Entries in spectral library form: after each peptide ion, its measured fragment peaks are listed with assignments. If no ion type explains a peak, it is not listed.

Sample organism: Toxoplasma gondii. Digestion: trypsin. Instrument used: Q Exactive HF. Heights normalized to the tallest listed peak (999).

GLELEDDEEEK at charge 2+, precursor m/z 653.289
m/z=102.056; i=120; annotation=Imm-E
m/z=143.118; i=999; annotation=a2
m/z=147.113; i=100; annotation=y1
m/z=171.113; i=678; annotation=b2
m/z=258.144; i=80; annotation=y2-18
m/z=276.155; i=77; annotation=y2
m/z=300.158; i=303; annotation=b3
m/z=534.241; i=104; annotation=y4
m/z=649.270; i=167; annotation=y5
m/z=764.295; i=288; annotation=y6
m/z=875.329; i=195; annotation=y7-18
m/z=893.338; i=395; annotation=y7
m/z=1006.421; i=385; annotation=y8
Estimated confidence: high

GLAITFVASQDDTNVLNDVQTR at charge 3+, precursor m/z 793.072
m/z=171.112; i=143; annotation=b2
m/z=175.118; i=74; annotation=y1
m/z=187.143; i=117; annotation=int IT-28
m/z=197.127; i=83; annotation=int IT-18
m/z=215.140; i=77; annotation=int IT
m/z=216.098; i=65; annotation=int SQ
m/z=242.150; i=427; annotation=b3
m/z=244.091; i=47; annotation=int QD
m/z=249.121; i=81; annotation=int TF
m/z=276.166; i=89; annotation=y2
m/z=348.189; i=50; annotation=int TFV
m/z=404.224; i=177; annotation=y3
m/z=503.291; i=332; annotation=y4
m/z=618.324; i=212; annotation=y5
m/z=702.417; i=57; annotation=b7
m/z=732.366; i=685; annotation=y6
m/z=828.423; i=81; annotation=y7-17
m/z=845.446; i=999; annotation=y7
m/z=944.513; i=175; annotation=y8
m/z=1159.606; i=56; annotation=y10
Estimated confidence: high